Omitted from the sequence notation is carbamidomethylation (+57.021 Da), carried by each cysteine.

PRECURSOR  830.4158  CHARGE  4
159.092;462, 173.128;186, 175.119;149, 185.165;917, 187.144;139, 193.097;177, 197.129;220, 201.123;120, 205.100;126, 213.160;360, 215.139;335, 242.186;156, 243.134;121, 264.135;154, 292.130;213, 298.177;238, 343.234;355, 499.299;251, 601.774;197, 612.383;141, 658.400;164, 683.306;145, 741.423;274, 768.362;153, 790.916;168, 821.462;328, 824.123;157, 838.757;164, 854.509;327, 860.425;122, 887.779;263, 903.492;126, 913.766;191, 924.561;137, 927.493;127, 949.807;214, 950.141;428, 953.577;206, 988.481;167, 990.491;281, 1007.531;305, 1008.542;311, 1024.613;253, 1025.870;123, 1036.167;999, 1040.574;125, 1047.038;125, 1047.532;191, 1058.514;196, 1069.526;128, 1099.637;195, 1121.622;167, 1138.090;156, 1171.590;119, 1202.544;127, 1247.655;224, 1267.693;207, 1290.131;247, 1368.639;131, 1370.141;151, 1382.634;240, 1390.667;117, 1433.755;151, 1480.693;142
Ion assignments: 343.234 = y3 | 924.561 = y8 | 1247.655 = y10 | 1433.755 = y12 | 790.916 = y13++ | 838.757 = y22+++ | 887.779 = y23+++ | 949.807 = y24+++ | 1036.167 = y27+++ | 213.160 = b2 | 1390.667 = b13-H2O | 185.165 = a2 | 159.092 = imm W | 950.141 = y24+++ isotope
Rank 1: LVSGDWFTSRTSACGLFSVCYPRVTQPVK (90%)
Chemical formula: C148H228N40O43S2; Calculated monoisotopic mass: 3317.6325 Da; Mass error: +0.5 ppm; Intensity explained: 35%; Cleavages seen: 9 of 28; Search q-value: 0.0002; Protein match: Serine/threonine-protein phosphatase PP2A 65 kDa regulatory subunit (Pp2A-29B, P36179); Residues: 137-165; Neutral mass: 3317.634 Da

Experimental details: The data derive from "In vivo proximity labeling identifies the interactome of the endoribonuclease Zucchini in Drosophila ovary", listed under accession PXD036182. Species sampled: Drosophila melanogaster. Conditions of this sample: material: ovary; genotype: transgenic Zucchini-TurboID; treatment: bait: Zucchini-TurboID; extract: streptavidin-enriched biotinylated peptides. Peptides were produced with trypsin as the protease. MS2 spectra: HCD, acquired on Orbitrap Eclipse.